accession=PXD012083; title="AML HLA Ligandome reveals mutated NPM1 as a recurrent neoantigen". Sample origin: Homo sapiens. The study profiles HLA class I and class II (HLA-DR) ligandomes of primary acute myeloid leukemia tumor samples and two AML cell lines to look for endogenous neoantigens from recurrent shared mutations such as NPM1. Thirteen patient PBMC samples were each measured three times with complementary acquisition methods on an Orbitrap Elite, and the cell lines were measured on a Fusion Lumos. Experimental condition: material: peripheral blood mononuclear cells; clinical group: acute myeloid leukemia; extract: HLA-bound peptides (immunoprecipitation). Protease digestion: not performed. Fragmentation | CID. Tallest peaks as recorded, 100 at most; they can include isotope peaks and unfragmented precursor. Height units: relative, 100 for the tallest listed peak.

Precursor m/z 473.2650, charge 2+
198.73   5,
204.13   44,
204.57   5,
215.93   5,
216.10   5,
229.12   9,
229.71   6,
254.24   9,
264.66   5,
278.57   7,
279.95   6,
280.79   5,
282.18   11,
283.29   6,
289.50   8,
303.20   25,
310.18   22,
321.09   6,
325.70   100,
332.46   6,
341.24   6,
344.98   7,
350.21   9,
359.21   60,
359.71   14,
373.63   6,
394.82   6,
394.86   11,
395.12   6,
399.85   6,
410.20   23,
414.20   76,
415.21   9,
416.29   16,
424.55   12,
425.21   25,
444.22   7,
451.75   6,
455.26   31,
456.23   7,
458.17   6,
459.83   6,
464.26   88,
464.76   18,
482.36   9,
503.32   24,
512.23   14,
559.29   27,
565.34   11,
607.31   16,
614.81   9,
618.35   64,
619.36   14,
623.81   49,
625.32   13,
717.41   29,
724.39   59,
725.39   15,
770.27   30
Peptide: EVVDSLVGK (confidence 99%)
Elemental formula: C41H72N10O15 | Share of listed intensity explained: 48% | Bonds covered: 6 of 8 | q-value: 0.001 | Measured neutral mass: 944.515 Da
Peak annotations:
204.13,y2
229.12,b2
303.20,y3
310.18,b3-H2O
350.21,y7-H2O++
359.21,y7++
359.71,y7++ M+1
416.29,y4
425.21,b4-H2O
464.26,prec-H2O++
464.76,prec-H2O++ M+1
503.32,y5
512.23,b5-H2O
618.35,y6
625.32,b6-H2O
717.41,y7
724.39,b7-H2O
725.39,b7-H2O M+1